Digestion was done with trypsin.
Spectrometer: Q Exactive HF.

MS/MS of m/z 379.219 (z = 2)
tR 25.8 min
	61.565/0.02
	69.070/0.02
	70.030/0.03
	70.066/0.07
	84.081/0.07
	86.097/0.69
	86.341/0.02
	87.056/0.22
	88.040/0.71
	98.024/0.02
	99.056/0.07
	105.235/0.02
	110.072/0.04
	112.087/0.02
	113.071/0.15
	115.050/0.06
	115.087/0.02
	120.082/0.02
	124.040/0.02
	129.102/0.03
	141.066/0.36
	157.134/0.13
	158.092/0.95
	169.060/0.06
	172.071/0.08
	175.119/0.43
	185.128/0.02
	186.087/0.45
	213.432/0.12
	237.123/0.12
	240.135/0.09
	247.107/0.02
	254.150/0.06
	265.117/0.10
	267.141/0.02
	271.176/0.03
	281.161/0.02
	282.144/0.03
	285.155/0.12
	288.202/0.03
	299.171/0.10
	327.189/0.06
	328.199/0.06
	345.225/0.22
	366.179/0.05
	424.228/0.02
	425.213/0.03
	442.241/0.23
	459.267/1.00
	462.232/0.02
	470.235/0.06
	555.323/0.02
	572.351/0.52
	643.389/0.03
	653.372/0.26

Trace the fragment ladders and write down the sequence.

The precursor sits at m/z 379.219 with charge 2+, so the neutral mass is 756.423 Da.

The y ladder begins at 19.018 (water plus a proton) and is read from the C-terminus:
y1 175.119: +156.101 = R
y2 288.202: +113.083 = L/I
y3 345.225: +57.023 = G
y4 459.267: +114.042 = N
y5 572.351: +113.084 = L/I
y6 643.389: +71.038 = A
Mass difference, last y ion to MH+: 114.04 = N

b series (read from the N-terminus; start 1.007, a proton):
b2 186.087: +185.080 = perhaps A + N, or G + Q (order unknown)
b3 299.171: +113.084 = L/I
b5 470.235: +171.064 = perhaps G + N (order unknown)
Final b -> MH+ less water: 269.19 = perhaps L/I + R (order unknown)

The matching sequence is NAINGIR, which has a calculated mass of 756.424 Da. Caveat: nothing in these steps tells L from I.

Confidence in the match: firm, 99%
Peak labels: 175.119 = y1, 288.202 = y2, 345.225 = y3, 459.267 = y4, 572.351 = y5, 643.389 = y6, 186.087 = b2, 299.171 = b3, 470.235 = b5, 328.199 = y3-NH3, 442.241 = y4-NH3, 555.323 = y5-NH3, 169.060 = b2-NH3, 281.161 = b3-H2O, 282.144 = b3-NH3, 87.056 = a1, 158.092 = a2, 271.176 = a3, 157.134 = internal AI-CO, 172.071 = internal NG, 185.128 = internal AI, 285.155 = internal ING, 86.097 = imm. L/I, 112.087 = imm. R-NH3